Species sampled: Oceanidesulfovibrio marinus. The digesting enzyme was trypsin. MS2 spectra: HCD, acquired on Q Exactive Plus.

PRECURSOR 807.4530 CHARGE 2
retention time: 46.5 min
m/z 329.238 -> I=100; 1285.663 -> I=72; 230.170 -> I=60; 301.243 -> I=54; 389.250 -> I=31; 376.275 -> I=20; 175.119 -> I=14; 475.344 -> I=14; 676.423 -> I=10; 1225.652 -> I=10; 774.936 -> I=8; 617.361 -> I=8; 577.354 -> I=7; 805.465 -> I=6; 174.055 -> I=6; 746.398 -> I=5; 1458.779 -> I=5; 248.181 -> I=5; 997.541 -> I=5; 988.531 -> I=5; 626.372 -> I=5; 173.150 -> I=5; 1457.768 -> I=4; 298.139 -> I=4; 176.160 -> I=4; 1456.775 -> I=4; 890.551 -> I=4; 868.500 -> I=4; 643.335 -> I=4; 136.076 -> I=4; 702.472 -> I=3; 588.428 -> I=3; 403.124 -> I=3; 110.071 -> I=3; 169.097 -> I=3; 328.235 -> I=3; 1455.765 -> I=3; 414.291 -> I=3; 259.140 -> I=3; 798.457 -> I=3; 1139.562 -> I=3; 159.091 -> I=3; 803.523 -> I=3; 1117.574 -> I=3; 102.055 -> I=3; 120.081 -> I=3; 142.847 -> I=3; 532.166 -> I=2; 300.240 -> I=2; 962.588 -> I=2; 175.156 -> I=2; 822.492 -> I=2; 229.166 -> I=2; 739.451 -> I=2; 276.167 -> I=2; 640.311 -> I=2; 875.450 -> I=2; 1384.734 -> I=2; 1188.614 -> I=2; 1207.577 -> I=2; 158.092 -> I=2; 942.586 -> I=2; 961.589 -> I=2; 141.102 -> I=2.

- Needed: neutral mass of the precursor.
  1612.891 Da, calculated as (m/z − 1.00728) × 2.

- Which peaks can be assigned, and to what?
  175.12 y1, 276.17 y2, 389.25 y3, 617.36 y5, 746.40 y6, 875.45 y7, 988.53 y8, 1117.57 y9, 1188.61 y10, 1285.66 y11, 643.34 y11(2+), 329.24 b1, 626.37 b4, 739.45 b5, 868.50 b6, 997.54 b7, 1225.65 b9, 158.09 y1-17, 259.14 y2-17, 301.24 a1, 141.10 int PA-28, 169.10 int PA, 298.14 int PAE, 102.06 imm(E), 230.17 cleaved tag

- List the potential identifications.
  {"(tmt)-VPAELEELDLTR": 0.99}